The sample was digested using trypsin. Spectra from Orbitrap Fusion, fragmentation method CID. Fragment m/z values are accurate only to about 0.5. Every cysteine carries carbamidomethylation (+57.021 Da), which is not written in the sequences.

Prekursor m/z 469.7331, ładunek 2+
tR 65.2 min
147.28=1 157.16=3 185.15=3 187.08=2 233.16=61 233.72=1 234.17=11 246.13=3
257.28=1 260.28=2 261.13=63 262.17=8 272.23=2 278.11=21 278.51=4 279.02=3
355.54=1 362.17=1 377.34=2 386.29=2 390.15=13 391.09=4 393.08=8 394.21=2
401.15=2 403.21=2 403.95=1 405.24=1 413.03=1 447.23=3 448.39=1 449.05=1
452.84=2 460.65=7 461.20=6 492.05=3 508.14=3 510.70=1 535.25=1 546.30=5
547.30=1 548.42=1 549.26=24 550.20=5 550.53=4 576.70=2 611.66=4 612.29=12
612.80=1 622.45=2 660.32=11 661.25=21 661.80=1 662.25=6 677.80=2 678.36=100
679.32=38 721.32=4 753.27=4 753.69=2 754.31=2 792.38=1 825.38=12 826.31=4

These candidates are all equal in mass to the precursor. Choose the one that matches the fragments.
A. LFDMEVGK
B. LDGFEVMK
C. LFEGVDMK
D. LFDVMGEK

The peptide is LFEGVDMK (C). Number of matched b and y ions: 6 for A, 8 for B, 15 for C and 6 for D.

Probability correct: 99%
Fragment assignments: 678.36 (y6), 261.13 (b2), 233.16 (a2), 679.32 (y6+i), 549.26 (y5), 278.11 (y2), 661.25 (b6), 390.15 (b3), 825.38 (y7), 660.32 (y6-H2O), 393.08 (y3), 546.30 (b5), 550.20 (y5+i), 826.31 (y7+i), 391.09 (b3+i), 447.23 (b4), 394.21 (y3+i), 547.30 (b5+i)